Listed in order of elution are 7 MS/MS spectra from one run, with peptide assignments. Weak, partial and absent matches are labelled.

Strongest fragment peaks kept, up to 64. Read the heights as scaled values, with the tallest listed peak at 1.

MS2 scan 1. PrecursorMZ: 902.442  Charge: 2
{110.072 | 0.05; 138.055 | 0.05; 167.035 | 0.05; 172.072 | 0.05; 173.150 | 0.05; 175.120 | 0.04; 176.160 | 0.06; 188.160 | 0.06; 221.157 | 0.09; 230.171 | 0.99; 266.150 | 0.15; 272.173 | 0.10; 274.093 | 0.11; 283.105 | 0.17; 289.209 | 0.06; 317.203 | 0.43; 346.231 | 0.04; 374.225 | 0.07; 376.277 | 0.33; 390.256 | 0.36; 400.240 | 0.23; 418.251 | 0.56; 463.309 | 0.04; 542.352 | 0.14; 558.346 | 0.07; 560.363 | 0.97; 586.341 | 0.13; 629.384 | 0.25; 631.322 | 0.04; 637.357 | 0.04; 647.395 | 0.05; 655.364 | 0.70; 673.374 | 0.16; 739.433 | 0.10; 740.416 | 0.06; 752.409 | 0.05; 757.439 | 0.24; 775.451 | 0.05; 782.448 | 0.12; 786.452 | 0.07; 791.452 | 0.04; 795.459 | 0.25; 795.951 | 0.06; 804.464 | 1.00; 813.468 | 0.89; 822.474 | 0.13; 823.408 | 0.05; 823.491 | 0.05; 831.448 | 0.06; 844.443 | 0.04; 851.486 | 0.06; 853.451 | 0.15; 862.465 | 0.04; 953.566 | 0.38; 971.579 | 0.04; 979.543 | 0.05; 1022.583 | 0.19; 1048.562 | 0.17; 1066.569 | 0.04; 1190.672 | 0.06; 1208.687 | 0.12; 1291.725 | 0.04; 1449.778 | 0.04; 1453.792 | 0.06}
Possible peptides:
#1 [TMT6plex]-STPAS[Phospho]PVQS[Phospho]PSK[TMT6plex], 99%
Protein: Beta-adducin (Add2, Q9QYB8)
Position in protein: 598-609
Annotated peaks: 230.171 = intact tag, 289.209 = a1, 317.203 = b1, 376.277 = y1, 390.256 = a2, 400.240 = b2-H2O, 418.251 = b2, 463.309 = y2, 542.352 = y3-H2O, 558.346 = a4, 560.363 = y3, 586.341 = b4, 629.384 = y4-H3PO4, 655.364 = b5-H3PO4, 752.409 = b6-H3PO4, 757.439 = y5-H3PO4, 851.486 = b7-H3PO4, 853.451 = precursor-H3PO4 2+, 953.566 = y7-H3PO4, 979.543 = b8-H3PO4

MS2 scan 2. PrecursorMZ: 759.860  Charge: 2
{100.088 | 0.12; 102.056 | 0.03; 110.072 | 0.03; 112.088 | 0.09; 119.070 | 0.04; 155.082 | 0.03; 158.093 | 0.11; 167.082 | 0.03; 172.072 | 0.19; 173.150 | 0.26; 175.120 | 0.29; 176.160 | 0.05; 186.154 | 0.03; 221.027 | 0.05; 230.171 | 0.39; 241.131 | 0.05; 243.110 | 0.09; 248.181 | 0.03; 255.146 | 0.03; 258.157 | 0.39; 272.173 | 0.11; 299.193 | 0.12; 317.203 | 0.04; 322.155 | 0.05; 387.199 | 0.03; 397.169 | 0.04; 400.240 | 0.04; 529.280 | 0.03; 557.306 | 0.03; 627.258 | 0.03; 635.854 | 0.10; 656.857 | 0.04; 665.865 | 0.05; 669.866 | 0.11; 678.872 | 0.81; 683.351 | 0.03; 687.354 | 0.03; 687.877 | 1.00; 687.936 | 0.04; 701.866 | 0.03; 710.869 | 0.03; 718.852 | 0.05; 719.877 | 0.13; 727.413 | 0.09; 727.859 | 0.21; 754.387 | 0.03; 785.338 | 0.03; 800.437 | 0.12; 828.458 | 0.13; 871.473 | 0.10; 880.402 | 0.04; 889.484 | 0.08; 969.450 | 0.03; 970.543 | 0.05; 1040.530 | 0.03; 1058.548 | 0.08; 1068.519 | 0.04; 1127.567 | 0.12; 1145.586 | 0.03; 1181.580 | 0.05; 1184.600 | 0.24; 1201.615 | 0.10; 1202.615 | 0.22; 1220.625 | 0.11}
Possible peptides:
#1 [TMT6plex]-S[Phospho]TETGLAVEM[Oxidation]R, 75%
#2 [TMT6plex]-S[Phospho]TETGIAVEM[Oxidation]R, 20%
Annotated peaks, assuming the first: 102.056 = Imm-E, 112.088 = Imm-R-NH3, 158.093 = y1-NH3, 175.120 = y1, 230.171 = intact tag, 258.157 = y2-CH4SO, 322.155 = y2, 387.199 = y7-H2O 2+, 397.169 = b1, 400.240 = b2-H3PO4, 529.280 = b3-H3PO4, 557.306 = y5-CH4SO, 627.258 = b3, 687.354 = b5-H3PO4, 710.869 = precursor-H3PO4 2+, 727.413 = y7-CH4SO, 727.859 = precursor-CH4SO 2+, 785.338 = b5, 800.437 = b6-H3PO4, 828.458 = y8-CH4SO, 871.473 = b7-H3PO4, 880.402 = b6-H2O, 969.450 = b7, 970.543 = b8-H3PO4, 1040.530 = a8, 1058.548 = y10-CH4SO, 1068.519 = b8

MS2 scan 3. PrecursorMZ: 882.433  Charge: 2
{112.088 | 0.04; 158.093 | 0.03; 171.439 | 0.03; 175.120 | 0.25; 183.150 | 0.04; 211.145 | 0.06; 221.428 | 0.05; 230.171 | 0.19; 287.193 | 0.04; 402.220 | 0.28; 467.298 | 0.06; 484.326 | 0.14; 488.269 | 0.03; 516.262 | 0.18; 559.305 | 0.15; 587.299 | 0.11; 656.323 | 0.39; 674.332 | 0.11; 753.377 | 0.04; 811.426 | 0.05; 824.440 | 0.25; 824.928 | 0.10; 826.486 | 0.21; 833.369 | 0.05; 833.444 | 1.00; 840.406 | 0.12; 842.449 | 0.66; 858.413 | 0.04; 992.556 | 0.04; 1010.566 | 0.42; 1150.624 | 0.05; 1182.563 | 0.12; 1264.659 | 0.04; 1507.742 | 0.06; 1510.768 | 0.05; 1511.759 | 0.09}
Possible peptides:
#1 [TMT6plex]-GDNAS[Phospho]PSPSGTPLVR, 75%
#2 [TMT6plex]-GDNASPS[Phospho]PSGTPLVR, 15%
Annotated peaks, assuming the first: 112.088 = Imm-R-NH3, 158.093 = y1-NH3, 175.120 = y1, 183.150 = int(PL-CO), 211.145 = int(PL), 230.171 = intact tag, 287.193 = b1, 402.220 = b2, 467.298 = y4-NH3, 484.326 = y4, 488.269 = a3, 516.262 = b3, 559.305 = a4, 587.299 = b4, 656.323 = b5-H3PO4, 753.377 = b6-H3PO4, 826.486 = y8, 833.444 = precursor-H3PO4 2+, 840.406 = b7-H3PO4, 992.556 = y10-H2O, 1010.566 = y10, 1150.624 = y12-H3PO4, 1182.563 = b11-H3PO4, 1264.659 = y13-H3PO4

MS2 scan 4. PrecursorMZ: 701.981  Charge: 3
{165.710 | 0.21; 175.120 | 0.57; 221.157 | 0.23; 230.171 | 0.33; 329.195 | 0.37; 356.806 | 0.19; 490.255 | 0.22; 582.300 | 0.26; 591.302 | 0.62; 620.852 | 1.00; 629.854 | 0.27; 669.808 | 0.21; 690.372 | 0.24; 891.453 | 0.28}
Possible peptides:
#1 [TMT6plex]-METVSNASSSSNPSS[Phospho]PGR, 75%
#2 [TMT6plex]-METVSNASSSSNPS[Phospho]SPGR, 10%
Protein: Sister chromatid cohesion protein PDS5 homolog B (Pds5b, Q4VA53)
Position in protein: 1152-1169
Annotated peaks, assuming the first: 175.120 = y1, 230.171 = intact tag, 329.195 = y3, 490.255 = b2, 582.300 = y6-H3PO4, 591.302 = b3, 690.372 = b4, 891.453 = b6

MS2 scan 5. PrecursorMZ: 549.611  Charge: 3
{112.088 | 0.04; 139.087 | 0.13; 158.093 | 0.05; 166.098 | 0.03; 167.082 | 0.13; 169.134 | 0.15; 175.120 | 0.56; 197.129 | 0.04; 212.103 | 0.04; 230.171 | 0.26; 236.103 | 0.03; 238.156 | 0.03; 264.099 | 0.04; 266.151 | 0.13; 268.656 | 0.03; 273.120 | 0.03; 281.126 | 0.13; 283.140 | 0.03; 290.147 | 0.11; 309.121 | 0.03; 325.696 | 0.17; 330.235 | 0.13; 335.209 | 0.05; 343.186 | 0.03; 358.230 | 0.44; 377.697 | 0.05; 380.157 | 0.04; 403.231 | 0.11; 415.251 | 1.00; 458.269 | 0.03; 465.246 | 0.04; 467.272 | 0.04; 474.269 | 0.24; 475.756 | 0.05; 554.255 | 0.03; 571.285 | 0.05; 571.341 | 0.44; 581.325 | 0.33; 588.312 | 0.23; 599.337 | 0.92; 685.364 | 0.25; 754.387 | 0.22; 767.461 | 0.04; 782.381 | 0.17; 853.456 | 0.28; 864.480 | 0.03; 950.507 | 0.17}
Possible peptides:
#1 [TMT6plex]-QGPSPVS[Phospho]PNALDR, 99%
Protein: Disabled homolog 2-interacting protein (Dab2ip, Q3UHC7)
Position in protein: 989-1001
Annotated peaks: 112.088 = Imm-R-NH3, 158.093 = y1-NH3, 169.134 = int(PV-CO), 175.120 = y1, 197.129 = int(PV), 212.103 = int(PN), 230.171 = intact tag, 273.120 = y2-NH3, 283.140 = int(PNA), 290.147 = y2, 330.235 = a1, 343.186 = y6 2+, 358.230 = b1, 377.697 = y7-H3PO4 2+, 403.231 = y3, 415.251 = b2, 474.269 = y4, 475.756 = y9-H3PO4 2+, 571.285 = y5-NH3, 571.341 = a4, 581.325 = b4-H2O, 588.312 = y5, 599.337 = b4, 685.364 = y6, 754.387 = y7-H3PO4, 853.456 = y8-H3PO4, 864.480 = b7-H3PO4, 950.507 = y9-H3PO4

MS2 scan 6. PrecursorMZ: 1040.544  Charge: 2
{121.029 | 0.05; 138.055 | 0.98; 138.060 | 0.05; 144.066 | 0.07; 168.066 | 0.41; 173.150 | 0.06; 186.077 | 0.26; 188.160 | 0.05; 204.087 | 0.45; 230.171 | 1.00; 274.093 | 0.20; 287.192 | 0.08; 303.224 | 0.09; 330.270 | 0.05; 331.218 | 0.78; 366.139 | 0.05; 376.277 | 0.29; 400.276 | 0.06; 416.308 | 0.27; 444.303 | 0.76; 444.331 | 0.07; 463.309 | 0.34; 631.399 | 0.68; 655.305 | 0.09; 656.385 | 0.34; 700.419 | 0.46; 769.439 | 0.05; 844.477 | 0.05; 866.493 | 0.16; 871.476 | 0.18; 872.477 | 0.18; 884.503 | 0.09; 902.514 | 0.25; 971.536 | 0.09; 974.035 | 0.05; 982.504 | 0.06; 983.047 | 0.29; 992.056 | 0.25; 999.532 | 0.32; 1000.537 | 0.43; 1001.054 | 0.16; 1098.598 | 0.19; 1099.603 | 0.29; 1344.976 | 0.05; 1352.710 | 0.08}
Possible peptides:
#1 [TMT6plex]-TLPDSQQVPSS[Phospho]PASK[TMT6plex], 90%
#2 [TMT6plex]-TLPDSQQVPS[Phospho]SPASK[TMT6plex], 5%
Protein: Regulator of G-protein signaling 12 (Rgs12, Q8CGE9)
Position in protein: 840-854
Annotated peaks, assuming the first: 230.171 = intact tag, 303.224 = a1, 331.218 = b1, 376.277 = y1, 416.308 = a2, 444.303 = b2, 463.309 = y2, 631.399 = y4, 655.305 = int(PDSQQV), 656.385 = b4, 700.419 = y5-H3PO4, 871.476 = b6, 872.477 = b6 iso1, 884.503 = y7-H3PO4, 971.536 = a7, 982.504 = b7-NH3, 999.532 = b7, 1098.598 = b8

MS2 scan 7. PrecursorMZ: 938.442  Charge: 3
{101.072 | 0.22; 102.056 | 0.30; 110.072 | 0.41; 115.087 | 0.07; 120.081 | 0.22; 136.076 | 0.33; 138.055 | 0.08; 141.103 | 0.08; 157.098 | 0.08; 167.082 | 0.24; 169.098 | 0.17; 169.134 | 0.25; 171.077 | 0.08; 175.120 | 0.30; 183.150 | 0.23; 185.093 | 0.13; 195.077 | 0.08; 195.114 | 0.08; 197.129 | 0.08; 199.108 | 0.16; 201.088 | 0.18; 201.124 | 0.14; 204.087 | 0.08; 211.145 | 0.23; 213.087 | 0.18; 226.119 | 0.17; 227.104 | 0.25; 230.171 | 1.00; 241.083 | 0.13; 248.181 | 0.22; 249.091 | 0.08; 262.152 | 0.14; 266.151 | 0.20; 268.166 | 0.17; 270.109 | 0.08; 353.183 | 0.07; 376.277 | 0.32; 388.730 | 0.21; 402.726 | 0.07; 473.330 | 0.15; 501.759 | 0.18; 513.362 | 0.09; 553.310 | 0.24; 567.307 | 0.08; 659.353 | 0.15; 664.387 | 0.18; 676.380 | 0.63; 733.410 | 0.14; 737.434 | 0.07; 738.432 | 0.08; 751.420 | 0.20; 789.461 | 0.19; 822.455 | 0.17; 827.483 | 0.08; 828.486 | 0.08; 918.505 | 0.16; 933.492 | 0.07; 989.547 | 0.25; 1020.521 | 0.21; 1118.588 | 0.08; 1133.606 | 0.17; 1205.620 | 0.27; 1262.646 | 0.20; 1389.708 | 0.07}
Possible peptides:
#1 [TMT6plex]-LSYASAES[Phospho]LETM[Oxidation]SEAELPLGFSR, 85%
#2 [TMT6plex]-LSYAS[Phospho]AESLETM[Oxidation]SEAELPLGFSR, 10%
Protein: SRC kinase signaling inhibitor 1 (Srcin1, Q9QWI6)
Position in protein: 204-226
Annotated peaks, assuming the first: 102.056 = Imm-E, 120.081 = Imm-F, 136.076 = Imm-Y, 175.120 = y1, 230.171 = intact tag, 262.152 = y2, 268.166 = int(PLG), 659.353 = y6-NH3, 664.387 = b4, 676.380 = y6, 733.410 = b5-H2O, 751.420 = b5, 789.461 = y7, 822.455 = b6, 918.505 = y8, 933.492 = b7-H2O, 989.547 = y9, 1020.521 = b8-H3PO4, 1118.588 = y10, 1133.606 = b9-H3PO4, 1205.620 = y11, 1262.646 = b10-H3PO4, 1389.708 = y13-CH4SO

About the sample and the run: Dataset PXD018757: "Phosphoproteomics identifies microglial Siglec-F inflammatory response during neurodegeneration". The sample originates from Mus musculus. Recorded for this sample: method: TMT labelled, phosphopeptide enrichment, LC-MS/MS. The peptides come from proteins digested with trypsin. Fragmentation = HCD.